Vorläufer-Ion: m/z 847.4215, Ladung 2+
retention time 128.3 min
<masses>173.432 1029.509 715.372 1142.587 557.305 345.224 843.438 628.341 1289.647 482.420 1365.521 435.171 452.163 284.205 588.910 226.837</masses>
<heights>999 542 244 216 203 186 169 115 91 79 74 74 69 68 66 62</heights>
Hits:
1. VSMSFIWQSAPDIGR (99%)
PTMs: none
Formula: C76H116N20O22S
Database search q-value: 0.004
Neutral mass: 1692.828 Da
Identified fragments: 345.224 y3; 557.305 y5; 628.341 y6; 715.372 y7; 843.438 y8; 1029.509 y9; 1142.587 y10; 1289.647 y11

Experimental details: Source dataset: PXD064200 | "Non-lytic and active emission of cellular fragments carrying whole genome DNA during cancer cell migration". The sample was taken from Mus musculus. The digestion used trypsin. The data come from Orbitrap Fusion.